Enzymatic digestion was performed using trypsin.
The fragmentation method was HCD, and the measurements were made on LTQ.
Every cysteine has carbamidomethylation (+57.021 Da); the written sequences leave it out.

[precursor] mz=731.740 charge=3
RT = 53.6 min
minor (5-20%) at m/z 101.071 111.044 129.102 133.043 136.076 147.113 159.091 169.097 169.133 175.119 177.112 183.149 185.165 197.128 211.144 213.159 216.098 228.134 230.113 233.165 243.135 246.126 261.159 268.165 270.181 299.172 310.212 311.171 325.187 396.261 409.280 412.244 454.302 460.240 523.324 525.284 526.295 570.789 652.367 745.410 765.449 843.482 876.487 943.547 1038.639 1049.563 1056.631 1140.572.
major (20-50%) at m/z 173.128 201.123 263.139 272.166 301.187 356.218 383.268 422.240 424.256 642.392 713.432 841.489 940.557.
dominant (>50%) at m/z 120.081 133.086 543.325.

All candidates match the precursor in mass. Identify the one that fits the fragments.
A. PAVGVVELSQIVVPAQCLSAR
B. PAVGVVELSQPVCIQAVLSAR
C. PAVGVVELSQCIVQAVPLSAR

C. How many b and y ions match? 8 for A, 8 for B and 15 for C.

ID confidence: 99%
Annotation: y5+ = 543.325; y8+ = 841.489; y7+ = 713.432; y9+ = 940.557; y6+ = 642.392; b5+ = 424.256; y5++ = 272.166; b7+ = 652.367; int AVG = 228.134; int VPL = 310.212; imm. C(cam) = 133.043; b8+ = 765.449; b6+ = 523.324; b4+ = 325.187; b2+ = 169.097; imm. Q = 101.071; y1+ = 175.119; int VQA = 299.172; b11+ = 1140.572; y5-NH3+ = 526.295; a5+ = 396.261; b3+ = 268.165; y8-H2O++ = 412.244